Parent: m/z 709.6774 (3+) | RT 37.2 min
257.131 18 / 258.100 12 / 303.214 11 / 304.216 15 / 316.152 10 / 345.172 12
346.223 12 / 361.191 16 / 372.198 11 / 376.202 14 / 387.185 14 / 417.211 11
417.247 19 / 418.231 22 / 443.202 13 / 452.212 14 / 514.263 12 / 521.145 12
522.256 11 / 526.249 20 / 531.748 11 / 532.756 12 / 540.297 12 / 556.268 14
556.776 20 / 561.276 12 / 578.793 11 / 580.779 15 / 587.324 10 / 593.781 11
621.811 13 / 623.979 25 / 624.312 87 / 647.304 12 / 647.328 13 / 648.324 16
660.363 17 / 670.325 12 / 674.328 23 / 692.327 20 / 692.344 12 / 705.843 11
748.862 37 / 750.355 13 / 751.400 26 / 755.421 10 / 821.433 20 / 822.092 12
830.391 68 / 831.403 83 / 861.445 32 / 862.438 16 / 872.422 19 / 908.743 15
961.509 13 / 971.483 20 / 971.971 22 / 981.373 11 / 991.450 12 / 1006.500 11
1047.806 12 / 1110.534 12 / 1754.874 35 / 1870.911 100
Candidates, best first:
  GEAPIYSADLTMGANFADRK	0.90
Modified residues: none
Formula: C92H143N25O31S
Theoretical neutral mass: 2126.0103 Da
Error: +0.1 ppm
Matched intensity: 14%
Bond coverage: 6 of 19
Source protein: TonB-dependent receptor (CCNA_02910, A0A0H3CBS1)
Position in protein: 187-206
Species: Caulobacter vibrioides
Neutral mass: 2126.010 Da
Order not shown by the fragments: G1-A3, P4-I5, S7-L10, T11-G13, A14-D18, R19-K20
Fragment ions:
y2	303.21
y7	821.43
y10	1110.53
y14 2+	748.86
y15 2+	830.39
y17 3+	623.98

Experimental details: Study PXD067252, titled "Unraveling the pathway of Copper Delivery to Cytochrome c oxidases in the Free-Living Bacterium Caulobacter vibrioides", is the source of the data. Origin (species): Caulobacter vibrioides NA1000. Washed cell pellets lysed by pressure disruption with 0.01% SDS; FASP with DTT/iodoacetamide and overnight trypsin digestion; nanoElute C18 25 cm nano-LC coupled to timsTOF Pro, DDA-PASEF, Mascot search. Sample conditions: strain: NA1000; material: whole cells. The proteins had been digested by trypsin. Mass spectrometer used: timsTOF Pro.